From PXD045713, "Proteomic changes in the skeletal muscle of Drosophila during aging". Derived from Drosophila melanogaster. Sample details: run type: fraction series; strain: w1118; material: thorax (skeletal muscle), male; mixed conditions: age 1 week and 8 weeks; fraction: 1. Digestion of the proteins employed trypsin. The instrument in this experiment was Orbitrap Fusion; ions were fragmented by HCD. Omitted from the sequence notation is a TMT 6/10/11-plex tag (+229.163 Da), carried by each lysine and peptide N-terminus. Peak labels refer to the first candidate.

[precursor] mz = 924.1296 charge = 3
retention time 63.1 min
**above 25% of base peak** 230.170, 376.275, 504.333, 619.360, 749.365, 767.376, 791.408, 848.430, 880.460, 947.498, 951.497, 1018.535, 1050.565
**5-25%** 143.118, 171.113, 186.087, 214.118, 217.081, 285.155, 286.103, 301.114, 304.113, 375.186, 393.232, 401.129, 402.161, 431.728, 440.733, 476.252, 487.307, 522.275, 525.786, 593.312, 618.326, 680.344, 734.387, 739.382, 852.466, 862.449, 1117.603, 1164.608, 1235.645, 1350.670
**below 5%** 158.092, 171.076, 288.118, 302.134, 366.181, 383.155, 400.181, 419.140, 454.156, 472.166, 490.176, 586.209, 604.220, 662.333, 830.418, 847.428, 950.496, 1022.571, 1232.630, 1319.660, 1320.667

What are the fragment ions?
376.28 is y1 | 504.33 is y2 | 619.36 is y3 | 734.39 is y4 | 791.41 is y5 | 848.43 is y6 | 947.50 is y7 | 1018.54 is y8 | 1117.60 is y9 | 1232.63 is y10 | 1319.66 is y11 | 393.23 is b1 | 522.28 is b2 | 593.31 is b3 | 680.34 is b4 | 767.38 is b5 | 880.46 is b6 | 951.50 is b7 | 1050.57 is b8 | 1164.61 is b9 | 1235.65 is b10 | 1350.67 is b11 | 487.31 is y2-17 | 830.42 is y6-18 | 662.33 is b4-18 | 749.37 is b5-18 | 862.45 is b6-18 | 739.38 is a5 | 852.47 is a6 | 1022.57 is a8 | 143.12 is AV-28 internal | 158.09 is NA-28 internal | 171.11 is AV internal | 186.09 is NA internal | 214.12 is VN internal | 217.08 is DT internal | 285.16 is AVN internal | 286.10 is DTS-18 internal | 288.12 is EAS internal | 301.11 is NAD internal | 302.13 is SDV internal | 304.11 is DTS internal | 400.18 is VNAD internal | 402.16 is NADT internal | 419.14 is DTSD internal | 230.17 is intact tag | 1320.67 is y11 13C

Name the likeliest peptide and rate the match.
#1 YEASSIAVNADTSDVAVGGDDQK (confidence 99%)

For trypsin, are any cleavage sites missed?
Zero.

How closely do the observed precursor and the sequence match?
We calculate m/z 924.1310, so the error is -1.5 ppm.